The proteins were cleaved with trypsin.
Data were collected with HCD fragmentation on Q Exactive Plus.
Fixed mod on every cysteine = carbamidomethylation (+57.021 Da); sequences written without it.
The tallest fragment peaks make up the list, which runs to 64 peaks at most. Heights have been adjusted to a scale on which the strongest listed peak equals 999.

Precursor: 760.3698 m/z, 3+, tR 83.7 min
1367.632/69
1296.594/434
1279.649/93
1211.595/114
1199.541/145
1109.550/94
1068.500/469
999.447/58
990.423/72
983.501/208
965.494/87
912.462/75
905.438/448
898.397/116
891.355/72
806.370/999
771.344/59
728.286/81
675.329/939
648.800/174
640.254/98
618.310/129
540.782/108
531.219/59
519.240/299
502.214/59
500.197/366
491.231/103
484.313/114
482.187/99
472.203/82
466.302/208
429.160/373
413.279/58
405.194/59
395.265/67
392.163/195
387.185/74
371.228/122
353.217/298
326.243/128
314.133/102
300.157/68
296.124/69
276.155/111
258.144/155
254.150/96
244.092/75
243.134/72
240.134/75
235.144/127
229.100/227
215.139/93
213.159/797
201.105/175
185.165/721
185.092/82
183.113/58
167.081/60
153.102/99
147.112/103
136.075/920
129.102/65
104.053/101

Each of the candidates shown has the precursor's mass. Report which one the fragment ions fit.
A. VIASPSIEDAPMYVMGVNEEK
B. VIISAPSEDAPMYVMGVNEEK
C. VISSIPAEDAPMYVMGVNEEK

VIISAPSEDAPMYVMGVNEEK, choice B. Matched b and y ion counts: 18 for A, 21 for B and 17 for C.

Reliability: 99%
Ion assignments:
ion	m/z
y1	147.11
y2	276.16
y3	405.19
y4	519.24
y5	618.31
y6	675.33
y7	806.37
y8	905.44
y9	1068.50
y10	1199.54
y11	1296.59
y11^2	648.80
y12	1367.63
y16^2	898.40
b2	213.16
b3	326.24
b4	413.28
b5	484.31
b9	912.46
b10	983.50
b12	1211.60
y1-H2O	129.10
y2-H2O	258.14
y3-H2O	387.19
y4-NH3	502.21
b4-H2O	395.27
b5-H2O	466.30
b10-H2O	965.49
a2	185.17
int PS-H2O	167.08
int PS	185.09
int PM-CO	201.11
int PM	229.10
int NE	244.09
int PSE-H2O	296.12
int PSE	314.13
int PMY	392.16
int PSED	429.16
int VNEE	472.20
int PMYV	491.23
int PSEDA	500.20
imm M	104.05
imm Y	136.08